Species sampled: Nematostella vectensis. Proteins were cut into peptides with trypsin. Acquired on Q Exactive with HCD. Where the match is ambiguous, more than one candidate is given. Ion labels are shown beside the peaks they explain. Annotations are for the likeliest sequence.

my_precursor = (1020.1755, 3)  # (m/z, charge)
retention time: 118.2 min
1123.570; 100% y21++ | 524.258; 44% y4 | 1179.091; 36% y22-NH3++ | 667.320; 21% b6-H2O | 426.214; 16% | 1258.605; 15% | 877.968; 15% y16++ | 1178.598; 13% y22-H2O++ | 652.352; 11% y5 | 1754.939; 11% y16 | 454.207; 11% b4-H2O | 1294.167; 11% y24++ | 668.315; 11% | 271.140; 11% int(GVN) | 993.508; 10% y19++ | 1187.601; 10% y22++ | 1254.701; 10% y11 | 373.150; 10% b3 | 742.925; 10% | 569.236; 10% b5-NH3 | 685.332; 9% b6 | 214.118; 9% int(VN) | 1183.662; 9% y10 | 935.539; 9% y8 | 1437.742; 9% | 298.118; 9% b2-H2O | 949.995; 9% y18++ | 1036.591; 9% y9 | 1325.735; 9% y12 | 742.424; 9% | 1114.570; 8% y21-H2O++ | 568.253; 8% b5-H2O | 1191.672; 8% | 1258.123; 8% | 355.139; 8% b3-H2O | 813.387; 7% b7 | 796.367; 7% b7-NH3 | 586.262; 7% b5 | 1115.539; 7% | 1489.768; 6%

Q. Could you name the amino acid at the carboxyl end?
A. Arginine, symbol R.

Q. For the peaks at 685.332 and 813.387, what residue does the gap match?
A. The gap comes to 128.055. The residue that fits is glutamine (Q), residue mass 128.059.

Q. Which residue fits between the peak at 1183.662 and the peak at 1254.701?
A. Here the gap is 71.039, a match for alanine (A) with its residue mass of 71.037.

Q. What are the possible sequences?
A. EWGVNVQPYSGSPANFAAFTGLLKPHDR (confident)

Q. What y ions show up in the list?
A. y4, y5, y8, y9, y10, y11, y12, y16, y18, y19, y21, y22 and y24.

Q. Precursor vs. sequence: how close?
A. The calculated value is m/z 1020.1772, and the resulting error is -1.6 ppm.

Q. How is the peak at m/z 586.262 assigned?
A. The signal at m/z 586.262 is annotated b5: the first 5 residues (EWGVN), charge 1+.

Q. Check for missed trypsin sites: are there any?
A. Missed sites: 0.